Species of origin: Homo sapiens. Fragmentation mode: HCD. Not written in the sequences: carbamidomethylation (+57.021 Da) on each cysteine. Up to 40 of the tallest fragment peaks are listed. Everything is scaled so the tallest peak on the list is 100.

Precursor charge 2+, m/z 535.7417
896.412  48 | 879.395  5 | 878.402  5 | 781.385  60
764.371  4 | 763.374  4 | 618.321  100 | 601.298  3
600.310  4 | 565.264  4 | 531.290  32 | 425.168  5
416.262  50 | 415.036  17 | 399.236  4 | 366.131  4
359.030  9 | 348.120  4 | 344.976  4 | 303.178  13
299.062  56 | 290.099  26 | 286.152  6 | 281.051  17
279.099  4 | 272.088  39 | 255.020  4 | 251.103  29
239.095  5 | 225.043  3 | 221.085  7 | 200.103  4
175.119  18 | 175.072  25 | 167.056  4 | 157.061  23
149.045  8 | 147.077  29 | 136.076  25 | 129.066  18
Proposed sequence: SSDYSDLQR (99%)
Elemental formula: C43H67N13O19; Theoretical neutral mass: 1069.4676 Da; Intensity explained: 76%; Taxon: Homo sapiens; Neutral mass: 1069.469 Da
Peak annotations: 175.119: y1 +R | 303.178: y2 +Q | 416.262: y3 +L | 531.290: y4 +D | 618.321: y5 +S | 781.385: y6 +Y | 896.412: y7 +D | 175.072: b2 +SS | 290.099: b3 +D | 286.152: y2-NH3 | 399.236: y3-NH3 | 600.310: y5-H2O | 601.298: y5-NH3 | 763.374: y6-H2O | 878.402: y7-H2O | 157.061: b2-H2O | 272.088: b3-H2O | 147.077: a2 | 251.103: int(YS) | 279.099: int(DY) | 348.120: int(SDY-H2O) | 366.131: int(SDY) | 136.076: Imm-Y